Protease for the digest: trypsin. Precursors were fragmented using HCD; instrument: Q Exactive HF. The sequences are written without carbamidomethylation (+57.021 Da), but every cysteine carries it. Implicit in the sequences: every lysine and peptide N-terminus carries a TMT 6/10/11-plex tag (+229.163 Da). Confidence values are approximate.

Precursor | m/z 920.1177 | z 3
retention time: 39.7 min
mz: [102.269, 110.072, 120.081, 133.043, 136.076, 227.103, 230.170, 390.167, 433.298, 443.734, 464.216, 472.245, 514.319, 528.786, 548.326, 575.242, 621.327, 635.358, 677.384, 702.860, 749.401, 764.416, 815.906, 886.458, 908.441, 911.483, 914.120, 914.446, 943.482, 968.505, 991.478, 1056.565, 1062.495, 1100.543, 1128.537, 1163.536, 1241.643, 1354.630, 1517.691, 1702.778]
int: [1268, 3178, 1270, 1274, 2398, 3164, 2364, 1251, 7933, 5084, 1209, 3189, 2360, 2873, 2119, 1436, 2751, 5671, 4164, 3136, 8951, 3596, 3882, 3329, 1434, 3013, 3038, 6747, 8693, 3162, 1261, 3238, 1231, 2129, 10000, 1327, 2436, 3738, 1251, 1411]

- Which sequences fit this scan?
  GNLYSFGCPEYGQLGHNSDGK
Conf.: 99%

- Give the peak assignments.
  b8+ 1128.537; y5+ 749.401; y7+ 943.482; y2+ 433.298; precursor-NH3+++ 914.446; y4+ 635.358; y6++ 443.734; b4+ 677.384; y13++ 815.906; b10+ 1354.630; b5+ 764.416; y6+ 886.458; y8+ 1056.565; y7++ 472.245; Imm-H 110.072; int. PE 227.103; b7+ 968.505; y11++ 702.860; precursor-H2O+++ 914.120; b6+ 911.483; y8++ 528.786; y10++ 621.327; y10+ 1241.643; Imm-Y 136.076; whole tag 230.170; b3+ 514.319; a8+ 1100.543; y3+ 548.326; b13+ 1702.778; b19++ 1163.536; Imm-C(cam) 133.043; Imm-F 120.081; int. PEY 390.167; b11+ 1517.691; b17++ 1062.495

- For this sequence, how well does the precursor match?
  Theory gives m/z 920.1147; the error is then +3.3 ppm.

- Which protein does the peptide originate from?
  Protein RCC2 (Rcc2, F1LVV4), residues 271 to 291 (other genes whose proteins hold it: 1).